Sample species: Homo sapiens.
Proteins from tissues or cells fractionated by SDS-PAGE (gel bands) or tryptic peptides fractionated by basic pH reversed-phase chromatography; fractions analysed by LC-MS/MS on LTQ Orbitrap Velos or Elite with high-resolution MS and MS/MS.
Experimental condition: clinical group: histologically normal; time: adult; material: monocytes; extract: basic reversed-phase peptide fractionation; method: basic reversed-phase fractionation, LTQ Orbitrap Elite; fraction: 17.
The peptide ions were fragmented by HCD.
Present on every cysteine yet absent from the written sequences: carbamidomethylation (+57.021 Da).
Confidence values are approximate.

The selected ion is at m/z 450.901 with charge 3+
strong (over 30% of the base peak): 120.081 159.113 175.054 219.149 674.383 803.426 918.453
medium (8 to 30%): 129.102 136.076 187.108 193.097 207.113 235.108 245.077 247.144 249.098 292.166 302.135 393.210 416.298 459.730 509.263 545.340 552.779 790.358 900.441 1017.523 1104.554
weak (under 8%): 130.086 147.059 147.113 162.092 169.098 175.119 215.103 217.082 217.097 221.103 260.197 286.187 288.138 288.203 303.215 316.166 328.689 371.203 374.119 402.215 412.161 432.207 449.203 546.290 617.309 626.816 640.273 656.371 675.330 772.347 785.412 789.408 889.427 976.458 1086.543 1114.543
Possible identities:
1. VFSVDEEELRK - 99%
Formula: C59H95N15O21; Monoisotopic mass: 1349.6827 Da; Protein's organism: Homo sapiens; Observed mass: 1349.681 Da; Residues the ladder does not order: V1-F2
Ions assigned:
147.113,y1
303.215,y2
416.298,y3
545.340,y4
674.383,y5
803.426,y6
402.215,y6^2+
918.453,y7
459.730,y7^2+
1017.523,y8
509.263,y8^2+
1104.554,y9
552.779,y9^2+
247.144,b2
129.102,y1-H2O
130.086,y1-NH3
286.187,y2-NH3
656.371,y5-H2O
328.689,y5-H2O^2+
785.412,y6-H2O
393.210,y6-H2O^2+
900.441,y7-H2O
1086.543,y9-H2O
617.309,y10-H2O^2+
316.166,b3-H2O
219.149,a2
159.113,int. SV-CO
169.098,int. SV-H2O
187.108,int. SV
207.113,int. FS-CO
215.103,int. VD
217.082,int. DE-CO
217.097,int. FS-H2O
235.108,int. FS
245.077,int. DE
302.135,int. SVD
374.119,int. DEE
449.203,int. FSVD
120.081,immonium F